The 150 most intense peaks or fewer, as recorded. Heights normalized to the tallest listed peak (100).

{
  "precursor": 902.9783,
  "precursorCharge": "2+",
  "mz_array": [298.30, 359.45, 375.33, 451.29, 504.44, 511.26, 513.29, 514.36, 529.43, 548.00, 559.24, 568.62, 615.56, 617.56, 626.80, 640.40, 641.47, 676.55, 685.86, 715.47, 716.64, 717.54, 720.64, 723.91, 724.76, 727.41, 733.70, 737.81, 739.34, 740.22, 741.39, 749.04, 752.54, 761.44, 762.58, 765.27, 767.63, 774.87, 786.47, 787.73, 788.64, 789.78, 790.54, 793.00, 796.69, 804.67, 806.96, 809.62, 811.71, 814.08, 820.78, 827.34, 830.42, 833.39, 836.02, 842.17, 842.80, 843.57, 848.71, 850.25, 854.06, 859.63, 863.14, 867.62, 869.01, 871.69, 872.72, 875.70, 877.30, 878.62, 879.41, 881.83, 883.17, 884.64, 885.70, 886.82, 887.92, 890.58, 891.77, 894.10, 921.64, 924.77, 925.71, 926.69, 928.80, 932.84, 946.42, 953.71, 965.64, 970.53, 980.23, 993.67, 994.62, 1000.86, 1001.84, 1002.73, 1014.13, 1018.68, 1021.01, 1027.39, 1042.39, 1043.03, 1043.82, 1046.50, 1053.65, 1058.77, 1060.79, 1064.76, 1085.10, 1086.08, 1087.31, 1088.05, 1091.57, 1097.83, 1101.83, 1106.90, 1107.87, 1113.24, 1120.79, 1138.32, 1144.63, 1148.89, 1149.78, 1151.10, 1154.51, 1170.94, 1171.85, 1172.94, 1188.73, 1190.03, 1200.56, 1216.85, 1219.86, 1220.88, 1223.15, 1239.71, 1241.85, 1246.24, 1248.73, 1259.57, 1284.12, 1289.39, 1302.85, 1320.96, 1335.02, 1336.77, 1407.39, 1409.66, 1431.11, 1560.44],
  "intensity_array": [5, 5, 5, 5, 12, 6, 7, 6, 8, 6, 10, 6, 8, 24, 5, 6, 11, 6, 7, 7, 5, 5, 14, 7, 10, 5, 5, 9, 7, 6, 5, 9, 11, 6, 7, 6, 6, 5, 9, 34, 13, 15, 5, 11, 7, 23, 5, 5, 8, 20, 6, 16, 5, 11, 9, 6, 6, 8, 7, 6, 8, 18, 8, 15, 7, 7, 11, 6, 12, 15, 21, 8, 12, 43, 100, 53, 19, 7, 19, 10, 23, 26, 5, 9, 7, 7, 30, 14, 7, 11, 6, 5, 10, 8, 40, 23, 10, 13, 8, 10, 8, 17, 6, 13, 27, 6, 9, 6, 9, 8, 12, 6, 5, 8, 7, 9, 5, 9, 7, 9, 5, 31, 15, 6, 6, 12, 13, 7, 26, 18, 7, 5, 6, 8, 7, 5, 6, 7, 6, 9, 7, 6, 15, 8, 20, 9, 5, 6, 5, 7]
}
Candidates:
  NTAALDAFVDAVIESLR - 90%
Formula: C79H129N21O27
Precursor error: +3.0 ppm
Share of listed intensity explained: 26%
Backbone bonds with an ion: 9 of 16
Protein: Cytochrome P450-dependent monooxygenase (SELMODRAFT_448922, D8TB69)
Taxon: Selaginella moellendorffii
Residues whose order the peaks leave open: N1-A4, V9-D10, E14-R17
Peak labels: y(4) (504.44) | y(5) (617.56) | y(6) (716.64) | y(13)++ (724.76) | y(7) (787.73) | y(7) 13C (788.64) | b(8) (804.67) | a(9) (875.70) | b(9)-H2O or y(8)-NH3 (885.70) | precursor-H2O++ (894.10) | y(9) (1001.84) | y(9) 13C (1002.73) | b(10) (1018.68) | y(10) (1148.89) | y(10) 13C (1149.78) | b(12)-NH3 (1171.85) | b(12)-NH3 13C (1172.94) | b(12) (1188.73) | y(11) (1219.86) | y(12) (1335.02)

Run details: Species sampled: Selaginella moellendorffii. Enzymatic digestion was performed using trypsin. The mass spectrometer used for acquisition was Orbitrap Fusion Lumos. Fragment m/z values are accurate only to about 0.5.